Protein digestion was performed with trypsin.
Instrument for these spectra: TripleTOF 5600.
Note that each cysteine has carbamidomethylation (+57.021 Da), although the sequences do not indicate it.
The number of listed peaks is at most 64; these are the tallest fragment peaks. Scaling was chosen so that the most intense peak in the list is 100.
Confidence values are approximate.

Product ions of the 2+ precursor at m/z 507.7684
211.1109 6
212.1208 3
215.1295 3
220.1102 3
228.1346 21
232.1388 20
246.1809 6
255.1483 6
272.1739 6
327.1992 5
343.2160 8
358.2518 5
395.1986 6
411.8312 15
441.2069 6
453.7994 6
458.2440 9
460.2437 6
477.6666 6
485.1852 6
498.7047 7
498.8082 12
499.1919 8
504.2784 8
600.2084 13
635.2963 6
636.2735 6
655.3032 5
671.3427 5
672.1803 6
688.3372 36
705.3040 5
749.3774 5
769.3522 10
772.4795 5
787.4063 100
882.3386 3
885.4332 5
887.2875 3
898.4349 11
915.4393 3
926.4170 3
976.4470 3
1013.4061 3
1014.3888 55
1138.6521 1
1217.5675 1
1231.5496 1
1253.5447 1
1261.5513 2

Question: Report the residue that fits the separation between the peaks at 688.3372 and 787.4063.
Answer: Spacing 99.0691 -> valine (V), residue mass 99.0684.

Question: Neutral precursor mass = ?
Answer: M = (m/z − 1.00728) × 2 = 1013.522 Da.

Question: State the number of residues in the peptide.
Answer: 9 residues in total.

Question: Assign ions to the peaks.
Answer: {"232.1388": "y2 +GR", "460.2437": "y4 +LD", "688.3372": "y6 +NN", "787.4063": "y7 +V", "458.2440": "y8²⁺ +Q", "228.1346": "b2 +VQ", "327.1992": "b3 +V", "898.4349": "y8-NH3", "211.1109": "b2-NH3"}

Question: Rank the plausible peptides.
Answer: VQVNNLDGR
Match confidence: 0.99
Could also be: -

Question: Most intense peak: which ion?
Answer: mz=787.4063; ion=y7; description=the last 7 residues (VNNLDGR), charge 1+

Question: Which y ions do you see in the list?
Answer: y2, y4, y6, y7 and y8.